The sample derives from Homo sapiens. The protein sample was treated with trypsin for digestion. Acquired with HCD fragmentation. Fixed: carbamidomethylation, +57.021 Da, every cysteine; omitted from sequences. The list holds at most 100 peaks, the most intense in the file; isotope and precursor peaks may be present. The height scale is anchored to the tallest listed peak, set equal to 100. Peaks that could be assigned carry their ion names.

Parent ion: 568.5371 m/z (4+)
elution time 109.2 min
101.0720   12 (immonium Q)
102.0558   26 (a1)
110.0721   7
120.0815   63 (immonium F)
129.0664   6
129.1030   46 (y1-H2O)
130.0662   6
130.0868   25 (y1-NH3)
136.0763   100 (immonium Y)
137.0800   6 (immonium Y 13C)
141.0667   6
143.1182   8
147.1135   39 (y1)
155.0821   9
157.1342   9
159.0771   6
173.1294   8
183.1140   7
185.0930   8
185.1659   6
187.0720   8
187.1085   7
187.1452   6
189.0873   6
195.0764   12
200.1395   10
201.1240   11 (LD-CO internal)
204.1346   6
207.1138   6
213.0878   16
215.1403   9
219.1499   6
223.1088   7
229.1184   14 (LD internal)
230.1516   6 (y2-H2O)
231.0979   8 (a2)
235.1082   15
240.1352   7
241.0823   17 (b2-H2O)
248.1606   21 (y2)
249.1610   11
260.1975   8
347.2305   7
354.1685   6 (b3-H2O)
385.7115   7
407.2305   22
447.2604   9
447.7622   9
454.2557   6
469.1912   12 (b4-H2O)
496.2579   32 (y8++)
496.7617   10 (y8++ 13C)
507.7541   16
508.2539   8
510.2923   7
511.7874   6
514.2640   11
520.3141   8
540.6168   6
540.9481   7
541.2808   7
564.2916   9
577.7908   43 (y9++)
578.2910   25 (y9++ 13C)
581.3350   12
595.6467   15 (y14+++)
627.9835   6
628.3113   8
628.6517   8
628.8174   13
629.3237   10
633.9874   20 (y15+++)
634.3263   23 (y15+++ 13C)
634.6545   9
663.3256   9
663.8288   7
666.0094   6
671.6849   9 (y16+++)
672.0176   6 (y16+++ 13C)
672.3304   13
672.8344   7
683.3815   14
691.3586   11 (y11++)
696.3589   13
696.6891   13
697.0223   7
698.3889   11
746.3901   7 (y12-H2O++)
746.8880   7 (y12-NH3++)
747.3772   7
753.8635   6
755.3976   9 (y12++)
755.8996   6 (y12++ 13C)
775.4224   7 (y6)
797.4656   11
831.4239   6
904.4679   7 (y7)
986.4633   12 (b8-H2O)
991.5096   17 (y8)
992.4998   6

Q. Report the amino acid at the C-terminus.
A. K, lysine.

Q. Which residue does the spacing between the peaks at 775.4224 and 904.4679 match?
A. Taking the difference yields 129.0455, in agreement with glutamate (E), residue mass 129.0426.

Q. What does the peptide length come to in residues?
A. 18 residues long.

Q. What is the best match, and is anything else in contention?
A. {"EELDFQKNIYSEELRETK": 0.99}

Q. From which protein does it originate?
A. Prelamin-A/C (LMNA, P02545), residues 202 to 219.